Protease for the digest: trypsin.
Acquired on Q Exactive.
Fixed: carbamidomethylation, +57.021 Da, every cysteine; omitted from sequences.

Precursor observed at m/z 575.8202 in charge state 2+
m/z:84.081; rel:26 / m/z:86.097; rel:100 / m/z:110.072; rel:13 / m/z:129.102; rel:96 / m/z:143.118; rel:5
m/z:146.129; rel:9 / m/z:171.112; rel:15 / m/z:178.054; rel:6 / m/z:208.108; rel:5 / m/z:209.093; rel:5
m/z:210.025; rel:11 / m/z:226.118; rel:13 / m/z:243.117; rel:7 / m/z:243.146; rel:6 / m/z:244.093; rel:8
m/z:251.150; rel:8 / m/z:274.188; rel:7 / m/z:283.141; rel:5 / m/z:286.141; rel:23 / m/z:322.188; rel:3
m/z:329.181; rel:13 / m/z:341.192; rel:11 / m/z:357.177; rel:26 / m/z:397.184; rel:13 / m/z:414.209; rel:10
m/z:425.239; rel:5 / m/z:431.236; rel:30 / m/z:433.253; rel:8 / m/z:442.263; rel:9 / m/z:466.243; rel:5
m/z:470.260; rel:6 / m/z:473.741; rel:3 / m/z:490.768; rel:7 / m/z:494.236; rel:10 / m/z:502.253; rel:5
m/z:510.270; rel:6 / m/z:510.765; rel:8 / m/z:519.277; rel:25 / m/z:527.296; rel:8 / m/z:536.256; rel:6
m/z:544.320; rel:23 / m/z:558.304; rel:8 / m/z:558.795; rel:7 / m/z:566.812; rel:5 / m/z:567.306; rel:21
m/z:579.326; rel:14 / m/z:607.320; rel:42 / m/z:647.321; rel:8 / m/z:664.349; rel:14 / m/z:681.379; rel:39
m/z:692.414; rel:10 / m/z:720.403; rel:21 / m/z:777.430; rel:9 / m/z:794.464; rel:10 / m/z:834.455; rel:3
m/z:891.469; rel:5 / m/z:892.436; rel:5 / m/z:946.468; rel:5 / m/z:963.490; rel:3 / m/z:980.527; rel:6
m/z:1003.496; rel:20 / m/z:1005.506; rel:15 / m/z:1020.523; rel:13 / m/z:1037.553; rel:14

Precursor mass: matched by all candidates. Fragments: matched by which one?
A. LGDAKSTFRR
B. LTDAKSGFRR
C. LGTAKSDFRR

It is A, LGDAKSTFRR. b and y ion matches: 9 for A, 2 for B and 5 for C.

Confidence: 99%
Interpreted peaks:
794.46 → y(6)
433.25 → y(7)++
980.53 → y(8)
490.77 → y(8)++
1037.55 → y(9)
519.28 → y(9)++
171.11 → b(2)
286.14 → b(3)
357.18 → b(4)
777.43 → y(6)-NH3
963.49 → y(8)-NH3
1020.52 → y(9)-NH3
510.27 → y(9)-H2O++
510.77 → y(9)-NH3++
143.12 → a(2)
329.18 → a(4)
566.81 → p-H2O++
567.31 → p-NH3++
244.09 → GDA internal
84.08 → imm(K-NH3)
86.10 → imm(L/I)